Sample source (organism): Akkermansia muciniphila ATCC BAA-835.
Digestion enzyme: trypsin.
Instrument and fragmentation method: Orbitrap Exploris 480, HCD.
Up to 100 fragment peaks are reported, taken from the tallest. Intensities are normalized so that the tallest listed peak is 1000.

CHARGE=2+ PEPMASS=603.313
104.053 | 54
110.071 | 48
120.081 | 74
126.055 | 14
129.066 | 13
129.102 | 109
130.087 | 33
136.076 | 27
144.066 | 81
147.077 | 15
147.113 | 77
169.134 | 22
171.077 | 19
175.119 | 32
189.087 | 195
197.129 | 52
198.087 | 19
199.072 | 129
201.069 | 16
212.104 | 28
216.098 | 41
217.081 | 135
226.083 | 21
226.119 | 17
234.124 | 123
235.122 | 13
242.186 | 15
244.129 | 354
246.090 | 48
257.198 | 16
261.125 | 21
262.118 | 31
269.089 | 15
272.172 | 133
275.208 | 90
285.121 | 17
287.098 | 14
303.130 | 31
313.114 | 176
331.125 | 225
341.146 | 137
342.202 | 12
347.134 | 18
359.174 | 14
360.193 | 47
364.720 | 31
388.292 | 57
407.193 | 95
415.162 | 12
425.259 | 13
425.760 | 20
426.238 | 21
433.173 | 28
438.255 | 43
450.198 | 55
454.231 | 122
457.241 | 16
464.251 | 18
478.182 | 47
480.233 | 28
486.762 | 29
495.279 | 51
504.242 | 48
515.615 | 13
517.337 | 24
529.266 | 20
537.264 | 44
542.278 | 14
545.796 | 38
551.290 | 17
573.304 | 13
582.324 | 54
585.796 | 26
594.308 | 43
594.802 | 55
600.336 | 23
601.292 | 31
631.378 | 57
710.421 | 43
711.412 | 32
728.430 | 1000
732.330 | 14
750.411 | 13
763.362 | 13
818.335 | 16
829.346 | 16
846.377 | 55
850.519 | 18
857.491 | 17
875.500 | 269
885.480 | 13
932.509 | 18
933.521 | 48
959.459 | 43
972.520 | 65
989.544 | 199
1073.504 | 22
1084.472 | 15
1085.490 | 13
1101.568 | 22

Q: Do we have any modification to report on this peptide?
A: The answer is no.

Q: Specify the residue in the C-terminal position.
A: Lysine (K)

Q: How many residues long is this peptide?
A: It has 10 residues.

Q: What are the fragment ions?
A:
y(1)+: 147.113
y(2)+: 275.208
y(3)+: 388.292
y(4)+: 517.337
y(5)+: 631.378
y(6)+: 728.430
y(6)++: 364.720
y(7)+: 875.500
y(7)++: 438.255
y(8)+: 989.544
y(8)++: 495.279
y(9)++: 545.796
b(2)+: 217.081
b(3)+: 331.125
b(7)+: 818.335
y(1)-H2O+: 129.102
y(1)-NH3+: 130.087
y(2)-H2O+: 257.198
y(6)-H2O+: 710.421
y(6)-NH3+: 711.412
y(7)-H2O+: 857.491
y(8)-NH3+: 972.520
y(8)-NH3++: 486.762
b(2)-H2O+: 199.072
b(3)-H2O+: 313.114
a(2)+: 189.087
a(3)+: 303.130
parent-H2O++: 594.308
parent-NH3++: 594.802
TN-H2O internal: 198.087
PN internal: 212.104
TN internal: 216.098
NF-CO internal: 234.124
IK internal: 242.186
NF internal: 262.118
PNE internal: 341.146
NFP internal: 359.174
PNEI internal: 454.231
PNEIK internal: 582.324
imm(F): 120.081

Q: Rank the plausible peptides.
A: DTNFPNEIKK - 99%